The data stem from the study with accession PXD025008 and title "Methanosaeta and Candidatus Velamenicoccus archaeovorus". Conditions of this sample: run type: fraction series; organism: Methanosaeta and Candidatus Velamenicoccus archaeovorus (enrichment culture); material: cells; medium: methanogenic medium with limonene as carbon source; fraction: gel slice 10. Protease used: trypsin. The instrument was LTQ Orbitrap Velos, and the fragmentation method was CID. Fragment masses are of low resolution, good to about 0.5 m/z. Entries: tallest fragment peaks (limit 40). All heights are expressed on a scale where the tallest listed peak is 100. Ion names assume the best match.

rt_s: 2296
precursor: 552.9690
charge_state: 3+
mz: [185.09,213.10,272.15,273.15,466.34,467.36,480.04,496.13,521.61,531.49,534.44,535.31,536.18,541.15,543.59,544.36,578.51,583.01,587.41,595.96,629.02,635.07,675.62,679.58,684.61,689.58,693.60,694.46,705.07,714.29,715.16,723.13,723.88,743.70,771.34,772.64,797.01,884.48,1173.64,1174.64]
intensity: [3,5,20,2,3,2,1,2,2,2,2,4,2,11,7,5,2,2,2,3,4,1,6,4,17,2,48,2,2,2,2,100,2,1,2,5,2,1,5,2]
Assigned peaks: y9++ 578.51 | y10++ +T 629.02 | y11++ +T 679.58 | y12++ +S 723.13 | y13++ +V 772.64 | b2+ +IV 213.10 | b12++ 693.60 | b12-H2O++ 684.61 | a2+ 185.09 | y2+ or a3+ 272.15
Candidate sequences:
1. IVSTTIQEEIRDPR (confident, 99%)
Mods: none
Elemental formula: C70H121N21O25
Share of listed intensity explained: 71%
Cleavages seen: 6 of 13